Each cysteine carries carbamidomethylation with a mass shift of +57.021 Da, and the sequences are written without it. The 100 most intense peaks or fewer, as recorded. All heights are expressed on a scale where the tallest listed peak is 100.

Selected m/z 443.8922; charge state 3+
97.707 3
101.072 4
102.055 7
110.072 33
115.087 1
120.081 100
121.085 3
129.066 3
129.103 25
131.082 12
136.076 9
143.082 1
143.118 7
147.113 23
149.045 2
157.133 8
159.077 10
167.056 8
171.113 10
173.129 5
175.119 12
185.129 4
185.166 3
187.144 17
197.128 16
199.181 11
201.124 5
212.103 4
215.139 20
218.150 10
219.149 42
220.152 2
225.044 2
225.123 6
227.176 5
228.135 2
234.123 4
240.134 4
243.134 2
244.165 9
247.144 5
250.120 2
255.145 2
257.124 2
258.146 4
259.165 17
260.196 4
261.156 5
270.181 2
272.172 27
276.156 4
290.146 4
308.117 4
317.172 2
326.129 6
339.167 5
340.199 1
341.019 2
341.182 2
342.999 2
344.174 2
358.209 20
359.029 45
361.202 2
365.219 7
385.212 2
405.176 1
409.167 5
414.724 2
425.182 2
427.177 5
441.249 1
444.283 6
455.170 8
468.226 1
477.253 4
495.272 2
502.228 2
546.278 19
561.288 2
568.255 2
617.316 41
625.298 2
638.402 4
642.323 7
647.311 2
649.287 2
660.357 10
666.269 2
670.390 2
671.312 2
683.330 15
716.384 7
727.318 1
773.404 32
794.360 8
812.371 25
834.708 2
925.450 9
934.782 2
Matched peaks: 147.11 (y1 +K), 261.16 (y2 +N), 131.08 (y2++), 358.21 (y3 +P), 495.27 (y4 +H), 683.33 (y6 +GM), 812.37 (y7 +E), 925.45 (y8 +I), 247.14 (b2 +FV), 129.10 (y1-H2O), 340.20 (y3-H2O), 341.18 (y3-NH3), 794.36 (y7-H2O), 219.15 (a2), 240.13 (internal-VSA-H2O), 258.15 (internal-VSA), 326.13 (internal-GMH), 455.17 (internal-EGMH), 102.06 (imm(E)), 110.07 (imm(H)), 120.08 (imm(F)), 121.09 (imm(F) 13C), 220.15 (a2 13C)
Peptide call: FVSAIEGMHPNK - 99%
PTMs: none; Elemental formula: C59H92N16O17S; Theoretical neutral mass: 1328.6547 Da; Explained intensity: 41%; Backbone bonds with an ion: 8 of 11; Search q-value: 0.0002; Order not shown by the fragments: F1-V2, S3-A4, G7-M8

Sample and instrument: The sample was sourced from Ovis aries. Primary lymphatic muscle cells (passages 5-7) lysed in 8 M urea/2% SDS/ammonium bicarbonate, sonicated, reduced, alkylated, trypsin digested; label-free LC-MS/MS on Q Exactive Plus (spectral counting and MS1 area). The sample: material: primary lymphatic muscle cells (cultured); medium: DMEM high glucose with 10% fetal bovine serum; pooling: cells pooled from three sheep by leg of origin. For digestion, trypsin was used.